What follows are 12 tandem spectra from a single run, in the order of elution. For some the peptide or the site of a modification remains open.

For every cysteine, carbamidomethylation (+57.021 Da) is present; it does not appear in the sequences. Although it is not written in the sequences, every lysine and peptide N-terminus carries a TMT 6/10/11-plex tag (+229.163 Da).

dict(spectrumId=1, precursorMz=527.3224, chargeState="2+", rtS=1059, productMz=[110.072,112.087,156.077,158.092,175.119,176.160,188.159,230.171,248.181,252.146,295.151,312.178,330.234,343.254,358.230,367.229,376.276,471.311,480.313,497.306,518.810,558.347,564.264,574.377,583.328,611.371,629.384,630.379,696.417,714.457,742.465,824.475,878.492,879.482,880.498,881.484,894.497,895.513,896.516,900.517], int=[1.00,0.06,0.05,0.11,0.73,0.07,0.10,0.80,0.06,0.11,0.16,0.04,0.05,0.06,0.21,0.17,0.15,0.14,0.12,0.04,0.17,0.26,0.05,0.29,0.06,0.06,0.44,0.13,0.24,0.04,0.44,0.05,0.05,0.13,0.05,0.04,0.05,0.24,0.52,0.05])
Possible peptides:
  QLSALHR 99%
Precursor mass error: +0.8 ppm
Fragment matches: 110.072 imm. H; 112.087 imm. R-NH3; 158.092 y1-NH3; 175.119 y1; 230.171 intact tag; 295.151 y2-NH3; 312.178 y2; 330.234 a1; 358.230 b1; 471.311 b2; 518.810 precursor-NH3(2+); 558.347 b3; 583.328 y5; 611.371 b4-H2O; 629.384 b4; 696.417 y6; 742.465 b5

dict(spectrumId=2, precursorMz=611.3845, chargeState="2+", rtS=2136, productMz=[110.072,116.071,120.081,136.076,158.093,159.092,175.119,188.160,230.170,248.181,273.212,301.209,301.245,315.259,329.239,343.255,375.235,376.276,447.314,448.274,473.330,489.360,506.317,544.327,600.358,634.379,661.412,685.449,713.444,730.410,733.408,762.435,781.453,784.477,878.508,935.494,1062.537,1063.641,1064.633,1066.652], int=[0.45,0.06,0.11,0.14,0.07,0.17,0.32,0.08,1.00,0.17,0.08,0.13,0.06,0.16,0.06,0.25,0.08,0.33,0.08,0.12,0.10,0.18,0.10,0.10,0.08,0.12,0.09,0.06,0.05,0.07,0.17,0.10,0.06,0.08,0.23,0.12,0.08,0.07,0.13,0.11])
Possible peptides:
  AFAVDIK 45%
  AGFLDLK 40%
The evidence is split between these peptides.
Fragment matches under the best match: 120.081 imm. F; 230.170 intact tag; 273.212 a1; 301.209 b1; 376.276 y1; 448.274 b2; 489.360 y2; 685.449 y4-H2O; 733.408 b5

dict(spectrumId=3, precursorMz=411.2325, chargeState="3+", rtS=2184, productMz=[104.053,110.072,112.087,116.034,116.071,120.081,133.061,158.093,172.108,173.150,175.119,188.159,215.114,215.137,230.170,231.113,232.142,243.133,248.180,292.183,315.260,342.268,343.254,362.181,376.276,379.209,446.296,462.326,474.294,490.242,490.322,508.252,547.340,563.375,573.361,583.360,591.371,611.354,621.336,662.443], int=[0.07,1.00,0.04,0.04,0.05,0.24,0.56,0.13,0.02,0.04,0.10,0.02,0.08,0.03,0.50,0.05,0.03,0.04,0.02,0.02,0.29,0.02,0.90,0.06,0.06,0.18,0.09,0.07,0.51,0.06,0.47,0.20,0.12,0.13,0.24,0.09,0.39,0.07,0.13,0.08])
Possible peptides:
  LMHLEFGR 99%
Precursor mass error: +0.9 ppm
Fragment matches: 104.053 imm. M; 110.072 imm. H; 112.087 imm. R-NH3; 120.081 imm. F; 158.093 y1-NH3; 175.119 y1; 215.114 y2-NH3; 230.170 intact tag; 232.142 y2; 243.133 int LE; 315.260 a1; 343.254 b1; 362.181 y3-NH3; 379.209 y3; 446.296 a2; 474.294 b2; 490.242 y4-H2O; 508.252 y4; 583.360 a3; 611.354 b3; 621.336 y5

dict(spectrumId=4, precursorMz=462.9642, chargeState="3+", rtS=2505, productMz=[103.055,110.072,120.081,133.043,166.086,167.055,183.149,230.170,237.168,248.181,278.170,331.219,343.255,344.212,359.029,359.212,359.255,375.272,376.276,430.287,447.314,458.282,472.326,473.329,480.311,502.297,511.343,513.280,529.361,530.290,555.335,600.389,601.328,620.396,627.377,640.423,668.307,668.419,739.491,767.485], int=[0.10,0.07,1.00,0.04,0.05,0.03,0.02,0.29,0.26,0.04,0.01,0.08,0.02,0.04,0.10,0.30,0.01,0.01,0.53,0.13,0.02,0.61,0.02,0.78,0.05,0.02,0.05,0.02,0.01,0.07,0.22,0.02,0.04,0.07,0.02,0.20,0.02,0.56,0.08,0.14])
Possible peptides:
  EVPLVFPK 99%
Precursor mass error: +1.4 ppm
Fragment matches: 120.081 imm. F; 230.170 intact tag; 237.168 y2(2+); 331.219 a1; 359.212 b1; 376.276 y1; 430.287 a2; 458.282 b2; 473.329 y2; 555.335 b3; 620.396 y3; 640.423 a4; 668.419 b4; 739.491 a5; 767.485 b5

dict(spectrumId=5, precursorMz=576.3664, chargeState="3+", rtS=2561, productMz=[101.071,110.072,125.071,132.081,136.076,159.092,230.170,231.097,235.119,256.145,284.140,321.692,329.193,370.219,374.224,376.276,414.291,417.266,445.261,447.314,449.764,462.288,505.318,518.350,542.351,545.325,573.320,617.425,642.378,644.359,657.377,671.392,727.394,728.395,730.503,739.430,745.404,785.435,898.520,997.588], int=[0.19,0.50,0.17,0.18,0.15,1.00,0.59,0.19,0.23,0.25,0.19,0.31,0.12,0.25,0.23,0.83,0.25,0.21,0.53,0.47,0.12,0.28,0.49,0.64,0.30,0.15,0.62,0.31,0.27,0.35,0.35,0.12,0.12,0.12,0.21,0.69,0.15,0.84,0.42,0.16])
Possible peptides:
  ALQDQLVLVAAK 99%
Precursor mass error: +0.9 ppm
Fragment matches: 101.071 imm. Q; 230.170 intact tag; 376.276 y1; 414.291 b2; 447.314 y2; 518.350 y3; 542.351 b3; 617.425 y4; 657.377 b4; 730.503 y5; 785.435 b5; 898.520 b6; 997.588 b7
Apparently also in the isolation window: SGAQATWTELPWPHEK, 4+, precursor 574.81. Ions: 374.224 b2; 445.261 b3; 505.318 y2; 573.320 b4; 642.378 y3; 644.359 b5; 739.430 y4; 745.404 b6

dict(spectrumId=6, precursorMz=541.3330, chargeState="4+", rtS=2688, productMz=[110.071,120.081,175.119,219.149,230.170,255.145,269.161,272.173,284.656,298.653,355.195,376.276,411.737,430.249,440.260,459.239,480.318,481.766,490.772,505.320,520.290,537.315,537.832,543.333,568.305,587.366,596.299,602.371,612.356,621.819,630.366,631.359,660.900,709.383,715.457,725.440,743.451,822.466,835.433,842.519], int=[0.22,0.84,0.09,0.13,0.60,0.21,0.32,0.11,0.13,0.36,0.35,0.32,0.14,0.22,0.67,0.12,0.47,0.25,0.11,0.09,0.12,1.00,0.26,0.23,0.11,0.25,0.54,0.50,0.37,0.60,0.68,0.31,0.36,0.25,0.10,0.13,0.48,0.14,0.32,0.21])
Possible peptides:
  AELSLVFVDKPEK 99%
Precursor mass error: +2.9 ppm
Fragment matches: 120.081 imm. F; 230.170 intact tag; 376.276 y1; 430.249 b2; 480.318 y4(2+); 505.320 y2; 537.832 y5(2+); 543.333 b3; 587.366 y6(2+); 602.371 y3; 612.356 b4-H2O; 630.366 b4; 660.900 y7(2+); 715.457 a5; 725.440 b5-H2O; 743.451 b5; 842.519 b6

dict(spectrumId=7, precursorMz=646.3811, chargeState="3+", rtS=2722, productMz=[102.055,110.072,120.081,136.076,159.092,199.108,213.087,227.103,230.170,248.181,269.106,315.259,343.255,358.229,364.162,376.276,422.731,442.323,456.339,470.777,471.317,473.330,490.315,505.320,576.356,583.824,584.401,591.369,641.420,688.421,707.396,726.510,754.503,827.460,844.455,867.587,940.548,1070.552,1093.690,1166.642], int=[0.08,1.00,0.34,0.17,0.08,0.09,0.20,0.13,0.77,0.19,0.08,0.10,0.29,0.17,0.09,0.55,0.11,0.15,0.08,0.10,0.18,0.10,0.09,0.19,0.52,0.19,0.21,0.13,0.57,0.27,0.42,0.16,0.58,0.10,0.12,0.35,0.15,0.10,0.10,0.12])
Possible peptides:
  QLLGLLPEHMAEK 99%
Precursor mass error: -0.4 ppm
Fragment matches: 102.055 imm. E; 110.072 imm. H; 199.108 int PE-CO; 227.103 int PE; 230.170 intact tag; 269.106 int HM; 358.229 b1; 364.162 int PEH; 376.276 y1; 422.731 y5(2+); 471.317 b2; 505.320 y2; 576.356 y3; 584.401 b3; 641.420 b4; 707.396 y4; 726.510 a5; 754.503 b5; 844.455 y5; 867.587 b6; 1070.552 y7; 1093.690 b8

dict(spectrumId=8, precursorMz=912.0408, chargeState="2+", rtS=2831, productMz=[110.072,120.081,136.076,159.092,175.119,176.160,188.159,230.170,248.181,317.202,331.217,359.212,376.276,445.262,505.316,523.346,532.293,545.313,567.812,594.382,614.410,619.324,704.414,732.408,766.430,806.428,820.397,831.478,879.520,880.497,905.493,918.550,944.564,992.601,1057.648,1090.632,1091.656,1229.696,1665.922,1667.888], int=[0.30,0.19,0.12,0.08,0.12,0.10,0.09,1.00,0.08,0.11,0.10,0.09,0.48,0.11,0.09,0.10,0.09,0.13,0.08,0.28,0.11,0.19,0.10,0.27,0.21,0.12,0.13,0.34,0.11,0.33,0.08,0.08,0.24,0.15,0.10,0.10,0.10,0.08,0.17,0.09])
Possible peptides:
  SQSSLVLIGDAFK 99%
Precursor mass error: +3.5 ppm
Fragment matches: 120.081 imm. F; 230.170 intact tag; 317.202 b1; 376.276 y1; 445.262 b2; 523.346 y2; 532.293 b3; 594.382 y3; 619.324 b4; 704.414 a5; 732.408 b5; 766.430 y5; 831.478 b6; 879.520 y6; 944.564 b7; 992.601 y7; 1057.648 b8; 1229.696 b10

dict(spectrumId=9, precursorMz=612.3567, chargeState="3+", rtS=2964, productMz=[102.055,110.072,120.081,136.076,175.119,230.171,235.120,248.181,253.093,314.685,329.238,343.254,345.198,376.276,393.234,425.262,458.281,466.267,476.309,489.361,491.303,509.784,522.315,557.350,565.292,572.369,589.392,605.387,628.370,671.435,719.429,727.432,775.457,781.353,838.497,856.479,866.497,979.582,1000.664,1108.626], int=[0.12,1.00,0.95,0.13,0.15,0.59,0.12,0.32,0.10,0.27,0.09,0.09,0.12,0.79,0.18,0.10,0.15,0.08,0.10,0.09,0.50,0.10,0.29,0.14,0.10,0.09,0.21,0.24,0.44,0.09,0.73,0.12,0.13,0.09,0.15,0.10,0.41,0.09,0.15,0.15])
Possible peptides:
  YVLNFLEVHDK 99%
Precursor mass error: +4.8 ppm
Fragment matches: 102.055 imm. E; 110.072 imm. H; 120.081 imm. F; 136.076 imm. Y; 230.171 intact tag; 253.093 int HD; 314.685 y3(2+); 376.276 y1; 393.234 b1; 491.303 y2; 605.387 b3; 719.429 b4; 727.432 y4; 856.479 y5; 866.497 b5; 979.582 b6; 1108.626 b7

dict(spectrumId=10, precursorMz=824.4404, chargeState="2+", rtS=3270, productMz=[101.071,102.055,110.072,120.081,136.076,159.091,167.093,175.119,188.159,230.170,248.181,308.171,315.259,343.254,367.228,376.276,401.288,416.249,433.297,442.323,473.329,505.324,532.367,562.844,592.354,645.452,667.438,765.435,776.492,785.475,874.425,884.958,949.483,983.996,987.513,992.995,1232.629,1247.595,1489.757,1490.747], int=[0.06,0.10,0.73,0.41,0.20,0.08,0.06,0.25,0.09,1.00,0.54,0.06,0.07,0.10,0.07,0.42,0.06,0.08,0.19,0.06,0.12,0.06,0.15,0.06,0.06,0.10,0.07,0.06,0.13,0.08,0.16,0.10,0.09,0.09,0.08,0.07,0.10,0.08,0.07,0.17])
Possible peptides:
  WSNAGELMELIR 90%
Precursor mass error: +0.6 ppm
Fragment matches: 102.055 imm. E; 159.091 imm. W; 175.119 y1; 230.170 intact tag; 401.288 y3; 416.249 b1; 874.425 b6; 987.513 b7; 1232.629 y11; 1247.595 b9

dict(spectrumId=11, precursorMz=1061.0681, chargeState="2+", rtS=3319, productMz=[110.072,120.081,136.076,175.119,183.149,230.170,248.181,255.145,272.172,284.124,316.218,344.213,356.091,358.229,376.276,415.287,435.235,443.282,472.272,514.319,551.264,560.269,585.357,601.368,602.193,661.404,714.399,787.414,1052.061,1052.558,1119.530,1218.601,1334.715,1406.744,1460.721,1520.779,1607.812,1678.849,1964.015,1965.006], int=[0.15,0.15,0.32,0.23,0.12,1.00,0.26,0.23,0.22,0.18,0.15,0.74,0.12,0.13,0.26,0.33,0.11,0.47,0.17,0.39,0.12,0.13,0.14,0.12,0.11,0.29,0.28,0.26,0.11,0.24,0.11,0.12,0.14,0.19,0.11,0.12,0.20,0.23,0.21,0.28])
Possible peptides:
  NVASGEMNSVLEILYPR 99%
Precursor mass error: +3.7 ppm
Fragment matches: 136.076 imm. Y; 175.119 y1; 230.170 intact tag; 255.145 y2-NH3; 272.172 y2; 316.218 a1; 344.213 b1; 415.287 a2; 435.235 y3; 443.282 b2; 514.319 b3; 661.404 y5; 787.414 b6; 1052.061 precursor-H2O(2+); 1052.558 precursor-NH3(2+); 1119.530 b9; 1218.601 b10; 1334.715 y11; 1460.721 b12; 1520.779 y13; 1607.812 y14; 1678.849 y15

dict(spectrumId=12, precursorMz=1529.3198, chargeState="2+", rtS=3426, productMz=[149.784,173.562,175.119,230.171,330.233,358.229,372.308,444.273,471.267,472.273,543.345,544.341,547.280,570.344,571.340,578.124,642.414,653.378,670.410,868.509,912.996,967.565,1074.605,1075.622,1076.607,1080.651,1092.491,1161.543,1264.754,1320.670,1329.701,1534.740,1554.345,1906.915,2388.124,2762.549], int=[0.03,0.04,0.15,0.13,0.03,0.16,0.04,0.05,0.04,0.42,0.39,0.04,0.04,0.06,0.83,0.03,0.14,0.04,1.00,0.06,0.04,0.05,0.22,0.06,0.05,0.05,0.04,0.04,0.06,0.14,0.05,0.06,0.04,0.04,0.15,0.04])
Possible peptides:
  QNVVPTVLALGSDVDMDVLTTLSLGDR 90%
Precursor mass error: -0.5 ppm
Fragment matches: 175.119 y1; 230.171 intact tag; 330.233 a1; 358.229 b1; 444.273 a2; 472.273 b2; 543.345 a3; 547.280 y5; 571.340 b3; 642.414 a4; 653.378 b4-NH3; 670.410 b4; 868.509 b6; 967.565 b7; 1074.605 y10; 1080.651 b8; 1320.670 y12; 1906.915 y18

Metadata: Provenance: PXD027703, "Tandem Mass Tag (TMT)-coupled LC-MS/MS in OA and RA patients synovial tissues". Sample: Homo sapiens. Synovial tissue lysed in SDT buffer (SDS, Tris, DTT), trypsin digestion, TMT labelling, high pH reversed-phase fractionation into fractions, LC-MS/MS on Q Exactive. The sample: run type: fraction series; material: synovial tissue; mixed groups: rheumatoid arthritis pools and osteoarthritis pools; extract: high pH reversed-phase peptide fraction. The proteins were cleaved with trypsin. Fragmentation was carried out by HCD, with Q Exactive as the instrument.